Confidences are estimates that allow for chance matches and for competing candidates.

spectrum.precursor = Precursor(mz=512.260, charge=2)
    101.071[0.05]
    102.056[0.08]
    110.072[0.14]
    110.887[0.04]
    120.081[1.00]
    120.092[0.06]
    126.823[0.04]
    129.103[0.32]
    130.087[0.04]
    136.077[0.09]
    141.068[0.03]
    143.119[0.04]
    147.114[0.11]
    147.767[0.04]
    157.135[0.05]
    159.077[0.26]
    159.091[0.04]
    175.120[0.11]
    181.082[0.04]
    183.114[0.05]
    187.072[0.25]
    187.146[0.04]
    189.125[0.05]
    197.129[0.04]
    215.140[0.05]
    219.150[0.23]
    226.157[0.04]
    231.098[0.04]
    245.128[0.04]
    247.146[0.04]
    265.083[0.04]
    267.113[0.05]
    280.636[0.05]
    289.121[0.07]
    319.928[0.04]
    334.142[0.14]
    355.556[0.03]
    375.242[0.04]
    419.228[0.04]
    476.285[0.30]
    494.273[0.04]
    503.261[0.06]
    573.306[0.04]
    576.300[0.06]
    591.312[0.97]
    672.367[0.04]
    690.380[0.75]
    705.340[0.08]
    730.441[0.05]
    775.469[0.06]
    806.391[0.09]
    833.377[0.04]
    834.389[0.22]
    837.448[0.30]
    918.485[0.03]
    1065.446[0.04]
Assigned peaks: y1 +R 175.120; y4 +TLS 476.285; y5 +D 591.312; y6 +V 690.380; y7 +F 837.448; y7++ 419.228; b2 +DA 187.072; b3 +F 334.142; y2-NH3 245.128; y5-H2O 573.306; y6-H2O 672.367; a2 159.077; p-H2O++ 503.261; internal TL-CO 187.146; internal TL-H2O 197.129; internal TL 215.140; internal FV-CO 219.150; internal FV 247.146; immonium F 120.081
Sequence: DAFVDTLSR - secure
PTMs: none
Formula: C44H70N12O16
Calculated monoisotopic mass: 1022.5033 Da
Intensity explained: 66%
Cleavages seen: 5 of 8
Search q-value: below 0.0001
Order not fixed by the main ion series: D1-A2, T6-S8

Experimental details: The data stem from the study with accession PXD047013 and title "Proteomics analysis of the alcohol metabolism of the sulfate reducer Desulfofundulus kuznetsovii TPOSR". Taxonomy: Desulfofundulus sp. TPOSR. Experimental condition: strain: TPOSR (DSM 110707); genome: GCF_011393055.1; material: cells; treatment: lactate (20 mM) as electron donor; time: mid-exponential phase. Enzyme: trypsin. These are HCD spectra acquired on Orbitrap Exploris 480.